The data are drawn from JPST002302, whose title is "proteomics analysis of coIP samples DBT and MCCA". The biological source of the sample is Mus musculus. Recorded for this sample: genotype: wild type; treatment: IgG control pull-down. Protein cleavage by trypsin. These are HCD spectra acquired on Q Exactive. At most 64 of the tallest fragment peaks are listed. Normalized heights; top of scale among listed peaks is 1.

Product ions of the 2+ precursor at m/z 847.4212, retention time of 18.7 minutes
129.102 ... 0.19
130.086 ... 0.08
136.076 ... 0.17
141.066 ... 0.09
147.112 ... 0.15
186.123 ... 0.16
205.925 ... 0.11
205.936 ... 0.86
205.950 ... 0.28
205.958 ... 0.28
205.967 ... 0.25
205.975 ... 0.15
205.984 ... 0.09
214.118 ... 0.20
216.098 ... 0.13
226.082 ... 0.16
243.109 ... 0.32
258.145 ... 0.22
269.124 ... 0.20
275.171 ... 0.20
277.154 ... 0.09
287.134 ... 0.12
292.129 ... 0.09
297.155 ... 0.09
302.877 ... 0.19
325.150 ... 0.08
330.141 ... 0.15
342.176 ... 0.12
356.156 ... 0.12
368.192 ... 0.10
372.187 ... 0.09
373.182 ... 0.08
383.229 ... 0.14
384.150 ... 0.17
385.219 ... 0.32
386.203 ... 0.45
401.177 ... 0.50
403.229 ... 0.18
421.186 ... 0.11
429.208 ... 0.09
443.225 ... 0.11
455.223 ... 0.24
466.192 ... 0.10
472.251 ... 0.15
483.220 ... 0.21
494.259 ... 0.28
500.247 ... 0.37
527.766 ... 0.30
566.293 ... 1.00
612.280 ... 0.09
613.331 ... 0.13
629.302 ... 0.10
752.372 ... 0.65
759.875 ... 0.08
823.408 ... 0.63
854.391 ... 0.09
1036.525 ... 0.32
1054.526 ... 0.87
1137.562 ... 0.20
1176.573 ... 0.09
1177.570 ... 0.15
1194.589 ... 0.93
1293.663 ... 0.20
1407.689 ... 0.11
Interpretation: ASQNVGTNVAWYQQK
Match confidence: confident
Modified residues: none
Elemental formula: C74H112N22O24
Error: +3.5 ppm
Matched intensity: 65%
Cleavages seen: 11 of 14
Assigned peaks:
129.102 ... 0.19 (y1-H2O)
130.086 ... 0.08 (y1-NH3)
136.076 ... 0.17 (Imm-Y)
141.066 ... 0.09 (b2-H2O)
147.112 ... 0.15 (y1)
186.123 ... 0.16 (int(NV-CO))
205.925 ... 0.11 (none)
205.936 ... 0.86 (none)
205.950 ... 0.28 (none)
205.958 ... 0.28 (none)
205.967 ... 0.25 (none)
205.975 ... 0.15 (none)
205.984 ... 0.09 (none)
214.118 ... 0.20 (int(NV))
216.098 ... 0.13 (int(SQ))
226.082 ... 0.16 (none)
243.109 ... 0.32 (int(QN))
258.145 ... 0.22 (y2-NH3)
269.124 ... 0.20 (b3-H2O)
275.171 ... 0.20 (y2)
277.154 ... 0.09 (none)
287.134 ... 0.12 (b3)
292.129 ... 0.09 (int(YQ))
297.155 ... 0.09 (none)
302.877 ... 0.19 (none)
325.150 ... 0.08 (none)
330.141 ... 0.15 (int(SQN))
342.176 ... 0.12 (int(QNV))
356.156 ... 0.12 (none)
368.192 ... 0.10 (none)
372.187 ... 0.09 (int(NVGT))
373.182 ... 0.08 (a4)
383.229 ... 0.14 (none)
384.150 ... 0.17 (b4-NH3)
385.219 ... 0.32 (y3-H2O)
386.203 ... 0.45 (y3-NH3)
401.177 ... 0.50 (b4)
403.229 ... 0.18 (y3)
421.186 ... 0.11 (int(AWY))
429.208 ... 0.09 (int(SQNV))
443.225 ... 0.11 (none)
455.223 ... 0.24 (none)
466.192 ... 0.10 (none)
472.251 ... 0.15 (a5)
483.220 ... 0.21 (b5-NH3)
494.259 ... 0.28 (none)
500.247 ... 0.37 (b5)
527.766 ... 0.30 (none)
566.293 ... 1.00 (y4)
612.280 ... 0.09 (none)
613.331 ... 0.13 (none)
629.302 ... 0.10 (none)
752.372 ... 0.65 (y5)
759.875 ... 0.08 (y13-NH3++)
823.408 ... 0.63 (y6)
854.391 ... 0.09 (b9-NH3)
1036.525 ... 0.32 (y8)
1054.526 ... 0.87 (none)
1137.562 ... 0.20 (y9)
1176.573 ... 0.09 (y10-H2O)
1177.570 ... 0.15 (y10-NH3)
1194.589 ... 0.93 (y10)
1293.663 ... 0.20 (y11)
1407.689 ... 0.11 (y12)